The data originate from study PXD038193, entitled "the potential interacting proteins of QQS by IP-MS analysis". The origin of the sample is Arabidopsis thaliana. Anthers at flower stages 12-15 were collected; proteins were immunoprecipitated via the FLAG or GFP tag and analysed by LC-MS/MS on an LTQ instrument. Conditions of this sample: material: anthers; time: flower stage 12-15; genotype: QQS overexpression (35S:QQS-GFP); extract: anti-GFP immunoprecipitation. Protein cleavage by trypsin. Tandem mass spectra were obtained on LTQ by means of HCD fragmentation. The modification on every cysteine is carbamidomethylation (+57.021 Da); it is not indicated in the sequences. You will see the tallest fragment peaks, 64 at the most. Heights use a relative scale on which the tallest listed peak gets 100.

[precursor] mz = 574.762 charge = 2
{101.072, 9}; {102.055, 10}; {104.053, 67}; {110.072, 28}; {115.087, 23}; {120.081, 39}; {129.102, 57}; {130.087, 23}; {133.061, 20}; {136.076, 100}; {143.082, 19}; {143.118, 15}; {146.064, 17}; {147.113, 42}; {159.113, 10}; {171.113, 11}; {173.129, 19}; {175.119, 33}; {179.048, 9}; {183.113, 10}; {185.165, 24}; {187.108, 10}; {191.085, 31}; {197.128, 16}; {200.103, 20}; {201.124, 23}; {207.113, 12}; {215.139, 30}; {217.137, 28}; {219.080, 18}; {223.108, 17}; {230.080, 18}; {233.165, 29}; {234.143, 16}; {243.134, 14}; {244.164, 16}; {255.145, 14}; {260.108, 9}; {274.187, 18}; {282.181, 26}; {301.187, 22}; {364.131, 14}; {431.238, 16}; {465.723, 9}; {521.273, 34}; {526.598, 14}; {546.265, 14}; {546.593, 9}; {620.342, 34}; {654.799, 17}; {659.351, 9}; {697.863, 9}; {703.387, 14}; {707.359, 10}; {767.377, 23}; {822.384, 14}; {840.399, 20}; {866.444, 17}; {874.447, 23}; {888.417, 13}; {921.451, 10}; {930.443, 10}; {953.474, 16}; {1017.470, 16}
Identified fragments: y1 +K at 147.113, y2 +P at 244.164, y3 +G at 301.187, y5 +GY at 521.273, y6 +V at 620.342, y7 +M[+15.9949] at 767.377, y8 +Y at 930.443, y8²⁺ at 465.723, y9 +S at 1017.470, b2 +MS at 219.080, y1-H2O at 129.102, y1-NH3 at 130.087, y8-CH4SO at 866.444, y9-CH4SO at 953.474, b3-H2O at 364.131, a2 at 191.085, Imm-M at 104.053, Imm-Y at 136.076
Proposed peptide: MSYM[+15.9949]VGYGPK
Assignment confidence: firm
Chemical formula: C51H77N11O15S2
Theoretical neutral mass: 1147.5042 Da
Share of listed intensity explained: 41%
Bond coverage: 8 of 9
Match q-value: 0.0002